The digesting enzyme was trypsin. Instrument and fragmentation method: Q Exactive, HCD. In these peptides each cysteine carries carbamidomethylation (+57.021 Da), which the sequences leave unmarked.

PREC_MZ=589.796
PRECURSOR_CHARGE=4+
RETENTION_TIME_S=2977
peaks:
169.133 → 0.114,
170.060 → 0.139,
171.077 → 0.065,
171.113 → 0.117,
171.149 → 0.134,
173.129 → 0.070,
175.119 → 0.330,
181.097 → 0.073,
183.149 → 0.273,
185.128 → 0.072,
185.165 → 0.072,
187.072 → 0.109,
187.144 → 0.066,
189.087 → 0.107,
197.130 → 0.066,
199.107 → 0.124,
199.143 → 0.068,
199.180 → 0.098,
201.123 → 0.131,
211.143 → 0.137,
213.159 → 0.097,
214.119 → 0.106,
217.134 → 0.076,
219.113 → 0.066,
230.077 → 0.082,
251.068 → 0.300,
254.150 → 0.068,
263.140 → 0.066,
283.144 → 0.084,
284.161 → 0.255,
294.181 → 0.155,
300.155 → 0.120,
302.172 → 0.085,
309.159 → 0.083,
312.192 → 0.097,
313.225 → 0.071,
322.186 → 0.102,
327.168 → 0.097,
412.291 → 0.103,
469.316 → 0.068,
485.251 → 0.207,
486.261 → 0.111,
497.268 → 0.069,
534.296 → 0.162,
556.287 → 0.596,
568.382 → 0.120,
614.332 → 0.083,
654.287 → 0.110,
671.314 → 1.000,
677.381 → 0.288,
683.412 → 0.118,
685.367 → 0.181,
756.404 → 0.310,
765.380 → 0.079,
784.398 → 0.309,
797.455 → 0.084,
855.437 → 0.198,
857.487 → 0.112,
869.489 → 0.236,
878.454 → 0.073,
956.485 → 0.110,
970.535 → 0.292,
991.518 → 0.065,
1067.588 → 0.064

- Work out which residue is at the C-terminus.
  Arginine (R)

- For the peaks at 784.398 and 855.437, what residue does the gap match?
  The gap is 71.039, which matches alanine (A), residue mass 71.037.

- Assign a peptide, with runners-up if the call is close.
  KIAVGVDNESGGSWTALN(+0.98)AYFR
Probability: 99%
Other candidates: -

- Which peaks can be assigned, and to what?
    671.314 y5
  556.287 y4
  175.119 y1
  784.398 y6
  485.251 y3
  855.437 y7
  300.155 internal ALN(+0.98)
  568.382 b6
  683.412 b7
  654.287 y5-NH3
  956.485 y8
  412.291 b4
  322.186 y2
  797.455 b8
  313.225 b3
  469.316 b5

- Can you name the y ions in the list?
  y1, y2, y3, y4, y5, y6, y7 and y8.

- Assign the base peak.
  The annotation at m/z 671.314 is y5, which stands for the last 5 residues (NAYFR), charge 1+.

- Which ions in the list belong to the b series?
  b3, b4, b5, b6, b7 and b8.

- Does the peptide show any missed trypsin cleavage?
  1 found, after K1.